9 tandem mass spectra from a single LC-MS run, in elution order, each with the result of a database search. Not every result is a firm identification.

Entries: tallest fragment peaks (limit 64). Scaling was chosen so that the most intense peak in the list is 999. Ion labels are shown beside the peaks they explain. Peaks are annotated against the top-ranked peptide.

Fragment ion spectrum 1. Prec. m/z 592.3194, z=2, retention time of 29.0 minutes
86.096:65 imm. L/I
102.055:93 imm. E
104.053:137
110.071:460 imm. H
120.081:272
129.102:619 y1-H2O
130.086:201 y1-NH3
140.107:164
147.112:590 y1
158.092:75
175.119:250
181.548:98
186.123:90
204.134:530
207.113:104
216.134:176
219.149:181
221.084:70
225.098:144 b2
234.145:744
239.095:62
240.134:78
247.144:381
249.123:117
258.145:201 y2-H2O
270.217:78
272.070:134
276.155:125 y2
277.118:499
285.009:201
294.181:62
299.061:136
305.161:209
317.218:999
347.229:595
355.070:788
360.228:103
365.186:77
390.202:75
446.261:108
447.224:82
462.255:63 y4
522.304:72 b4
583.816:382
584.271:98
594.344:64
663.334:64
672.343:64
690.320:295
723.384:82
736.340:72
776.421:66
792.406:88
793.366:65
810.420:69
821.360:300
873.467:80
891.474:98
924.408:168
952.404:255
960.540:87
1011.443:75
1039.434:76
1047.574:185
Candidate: HSK[Propionyl]LAESVEK
Estimated probability: 75%

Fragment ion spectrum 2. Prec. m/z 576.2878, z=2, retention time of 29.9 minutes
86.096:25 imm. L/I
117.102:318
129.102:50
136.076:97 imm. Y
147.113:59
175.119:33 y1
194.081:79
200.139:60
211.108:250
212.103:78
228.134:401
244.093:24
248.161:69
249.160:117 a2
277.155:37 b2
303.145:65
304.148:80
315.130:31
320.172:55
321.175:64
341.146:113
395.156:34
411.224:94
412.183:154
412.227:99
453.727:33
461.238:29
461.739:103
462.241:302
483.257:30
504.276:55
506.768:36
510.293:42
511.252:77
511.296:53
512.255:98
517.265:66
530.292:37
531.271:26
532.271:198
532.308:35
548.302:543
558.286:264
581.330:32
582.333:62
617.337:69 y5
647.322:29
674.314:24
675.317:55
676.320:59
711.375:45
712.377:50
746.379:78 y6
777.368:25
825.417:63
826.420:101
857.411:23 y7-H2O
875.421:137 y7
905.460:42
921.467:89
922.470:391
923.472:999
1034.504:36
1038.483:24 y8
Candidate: LYEEGSNK[Propionyl]R
Estimated probability: 40%

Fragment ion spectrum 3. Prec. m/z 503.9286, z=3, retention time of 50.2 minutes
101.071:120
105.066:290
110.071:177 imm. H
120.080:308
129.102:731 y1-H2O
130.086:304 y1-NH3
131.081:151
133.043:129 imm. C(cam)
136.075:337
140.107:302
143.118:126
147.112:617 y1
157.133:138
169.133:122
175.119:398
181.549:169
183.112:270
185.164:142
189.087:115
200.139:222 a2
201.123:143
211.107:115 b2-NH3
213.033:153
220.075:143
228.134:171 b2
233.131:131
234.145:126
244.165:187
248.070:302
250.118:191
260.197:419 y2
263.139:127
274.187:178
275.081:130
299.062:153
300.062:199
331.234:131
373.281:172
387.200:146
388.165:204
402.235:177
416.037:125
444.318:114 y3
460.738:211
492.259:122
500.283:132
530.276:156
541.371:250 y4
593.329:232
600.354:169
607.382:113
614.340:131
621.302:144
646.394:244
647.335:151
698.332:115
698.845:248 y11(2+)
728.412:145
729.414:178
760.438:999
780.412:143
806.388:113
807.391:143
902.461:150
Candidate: LNEC[Carbamidomethyl]VDHTPK[Propionyl]LK
Estimated probability: 90%

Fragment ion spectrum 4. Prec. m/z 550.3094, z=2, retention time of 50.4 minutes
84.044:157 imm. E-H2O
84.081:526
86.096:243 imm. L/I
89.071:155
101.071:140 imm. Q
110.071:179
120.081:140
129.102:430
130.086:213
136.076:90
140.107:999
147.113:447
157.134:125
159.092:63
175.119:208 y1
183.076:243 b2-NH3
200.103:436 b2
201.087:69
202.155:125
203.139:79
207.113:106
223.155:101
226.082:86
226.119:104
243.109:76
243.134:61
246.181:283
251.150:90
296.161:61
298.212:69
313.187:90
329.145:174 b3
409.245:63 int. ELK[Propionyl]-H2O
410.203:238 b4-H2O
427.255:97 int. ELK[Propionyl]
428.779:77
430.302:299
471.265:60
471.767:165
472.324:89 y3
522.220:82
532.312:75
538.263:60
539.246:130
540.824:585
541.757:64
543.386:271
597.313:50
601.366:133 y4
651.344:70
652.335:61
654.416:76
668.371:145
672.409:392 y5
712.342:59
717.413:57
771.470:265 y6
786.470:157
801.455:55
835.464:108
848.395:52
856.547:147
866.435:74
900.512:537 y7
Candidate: AQEVAELK[Propionyl]R
Estimated probability: 90%

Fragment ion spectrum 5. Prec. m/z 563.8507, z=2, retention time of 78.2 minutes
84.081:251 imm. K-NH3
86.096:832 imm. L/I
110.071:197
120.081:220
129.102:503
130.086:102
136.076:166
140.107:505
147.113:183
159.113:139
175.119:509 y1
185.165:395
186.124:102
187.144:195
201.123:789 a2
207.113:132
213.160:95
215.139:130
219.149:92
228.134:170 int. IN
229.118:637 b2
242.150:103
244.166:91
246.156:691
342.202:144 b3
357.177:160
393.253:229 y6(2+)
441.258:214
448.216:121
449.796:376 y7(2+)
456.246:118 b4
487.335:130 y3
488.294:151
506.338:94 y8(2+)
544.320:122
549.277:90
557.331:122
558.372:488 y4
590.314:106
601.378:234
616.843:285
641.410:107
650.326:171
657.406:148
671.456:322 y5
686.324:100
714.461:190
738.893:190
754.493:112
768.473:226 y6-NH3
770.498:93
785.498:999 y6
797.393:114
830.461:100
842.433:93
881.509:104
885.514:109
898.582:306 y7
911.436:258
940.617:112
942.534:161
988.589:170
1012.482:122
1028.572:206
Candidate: DLINLAK[Propionyl]KR
Estimated probability: 85%

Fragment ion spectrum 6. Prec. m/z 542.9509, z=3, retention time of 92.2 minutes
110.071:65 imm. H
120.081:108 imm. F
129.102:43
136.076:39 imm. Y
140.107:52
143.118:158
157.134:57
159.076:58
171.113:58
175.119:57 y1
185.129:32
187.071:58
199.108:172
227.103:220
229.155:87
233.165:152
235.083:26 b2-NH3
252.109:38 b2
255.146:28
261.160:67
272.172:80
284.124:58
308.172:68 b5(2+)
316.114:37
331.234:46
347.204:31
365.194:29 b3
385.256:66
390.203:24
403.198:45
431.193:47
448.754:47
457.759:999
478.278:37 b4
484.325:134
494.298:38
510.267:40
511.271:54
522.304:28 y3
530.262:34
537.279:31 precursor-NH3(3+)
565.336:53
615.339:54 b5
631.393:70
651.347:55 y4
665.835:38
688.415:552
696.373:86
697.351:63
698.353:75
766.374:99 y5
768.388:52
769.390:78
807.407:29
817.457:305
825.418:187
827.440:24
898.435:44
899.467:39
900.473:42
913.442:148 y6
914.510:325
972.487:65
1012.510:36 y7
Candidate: NHLLHVFDEYK[Propionyl]R
Estimated probability: 75%

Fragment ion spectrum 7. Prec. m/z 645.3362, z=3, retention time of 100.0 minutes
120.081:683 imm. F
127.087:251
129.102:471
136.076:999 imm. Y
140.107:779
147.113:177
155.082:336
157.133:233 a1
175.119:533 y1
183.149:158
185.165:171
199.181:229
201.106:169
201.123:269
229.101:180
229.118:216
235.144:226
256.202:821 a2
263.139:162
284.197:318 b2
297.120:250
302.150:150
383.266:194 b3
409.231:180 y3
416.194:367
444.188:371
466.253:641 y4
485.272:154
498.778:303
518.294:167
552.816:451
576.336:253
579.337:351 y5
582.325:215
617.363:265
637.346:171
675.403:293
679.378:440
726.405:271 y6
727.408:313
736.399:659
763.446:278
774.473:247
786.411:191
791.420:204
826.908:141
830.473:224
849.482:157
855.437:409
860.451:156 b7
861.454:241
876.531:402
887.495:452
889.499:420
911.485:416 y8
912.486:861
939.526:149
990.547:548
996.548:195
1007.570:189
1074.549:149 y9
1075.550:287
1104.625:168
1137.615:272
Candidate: K[Propionyl]VVYENAYGQFIGPHR
Estimated probability: 80%

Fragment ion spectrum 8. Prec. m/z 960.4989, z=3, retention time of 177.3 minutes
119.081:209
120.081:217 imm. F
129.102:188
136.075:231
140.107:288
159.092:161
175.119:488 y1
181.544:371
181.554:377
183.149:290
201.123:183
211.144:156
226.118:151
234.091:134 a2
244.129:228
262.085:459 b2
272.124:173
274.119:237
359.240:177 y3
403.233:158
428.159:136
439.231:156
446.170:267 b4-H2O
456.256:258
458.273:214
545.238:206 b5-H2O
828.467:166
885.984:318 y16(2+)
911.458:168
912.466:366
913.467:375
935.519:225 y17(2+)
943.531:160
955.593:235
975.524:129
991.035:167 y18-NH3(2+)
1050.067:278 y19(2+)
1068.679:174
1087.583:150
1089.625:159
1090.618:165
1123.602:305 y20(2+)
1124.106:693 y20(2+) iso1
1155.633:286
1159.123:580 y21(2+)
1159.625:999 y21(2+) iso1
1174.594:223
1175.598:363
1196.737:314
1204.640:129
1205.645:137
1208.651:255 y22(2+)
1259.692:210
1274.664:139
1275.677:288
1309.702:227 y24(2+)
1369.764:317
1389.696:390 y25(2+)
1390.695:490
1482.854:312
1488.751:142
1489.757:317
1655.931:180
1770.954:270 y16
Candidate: TC[Carbamidomethyl]TTVAFTQVNSEDKGALAK[Carbamidomethyl]LVEAIR
Estimated probability: 15%
Other contenders: TC[Carbamidomethyl]TTVAFTQVNSEDK[Carbamidomethyl]GALAKLVEAIR (prob. 15%)

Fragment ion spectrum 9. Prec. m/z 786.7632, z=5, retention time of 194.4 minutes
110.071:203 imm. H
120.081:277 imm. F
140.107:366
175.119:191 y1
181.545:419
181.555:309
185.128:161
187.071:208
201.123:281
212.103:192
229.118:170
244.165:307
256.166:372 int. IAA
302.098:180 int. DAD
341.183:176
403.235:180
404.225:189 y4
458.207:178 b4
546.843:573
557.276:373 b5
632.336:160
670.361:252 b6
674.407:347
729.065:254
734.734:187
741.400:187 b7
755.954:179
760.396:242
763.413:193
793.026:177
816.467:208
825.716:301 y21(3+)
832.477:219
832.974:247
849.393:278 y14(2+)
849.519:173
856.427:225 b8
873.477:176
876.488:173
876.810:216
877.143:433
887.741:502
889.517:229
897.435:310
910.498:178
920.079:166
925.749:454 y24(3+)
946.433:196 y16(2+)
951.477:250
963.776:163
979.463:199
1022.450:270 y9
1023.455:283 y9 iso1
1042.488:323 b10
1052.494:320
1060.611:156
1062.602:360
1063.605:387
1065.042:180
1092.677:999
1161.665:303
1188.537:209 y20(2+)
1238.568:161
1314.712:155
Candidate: SPC[Carbamidomethyl]IVLADADLDNAVEFAHHGVFYHQ[Deamidated]GQC[Carbamidomethyl]C[Carbamidomethyl]IAASR
Estimated probability: 40%
Other contenders: SPC[Carbamidomethyl]IVLADADLDN[Deamidated]AVEFAHHGVFYHQGQC[Carbamidomethyl]C[Carbamidomethyl]IAASR (prob. 20%); SPC[Carbamidomethyl]IVLADADLDNAVEFAHHGVFYHQGQ[Deamidated]C[Carbamidomethyl]C[Carbamidomethyl]IAASR (prob. 15%); SPC[Carbamidomethyl]IVLADADLDNAVEFAHHGVFYHQGQC[Carbamidomethyl]C[Carbamidomethyl]IAASR with an M+1 precursor (prob. 10%)

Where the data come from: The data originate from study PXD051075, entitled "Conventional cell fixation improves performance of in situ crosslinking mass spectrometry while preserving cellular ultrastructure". Species in the dataset: Escherichia coli and Homo sapiens. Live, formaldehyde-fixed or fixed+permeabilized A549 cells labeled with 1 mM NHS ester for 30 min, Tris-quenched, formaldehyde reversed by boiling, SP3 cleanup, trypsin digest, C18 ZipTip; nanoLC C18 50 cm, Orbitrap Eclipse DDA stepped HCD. The sample: strain: A549; material: cells; treatment: no fixation; dose: 1 mM labeling reagent; time: 30 min labeling; medium: Ham's F-12K with 10% FBS. Enzyme: trypsin. MS instrument: Orbitrap Eclipse | fragmentation: HCD.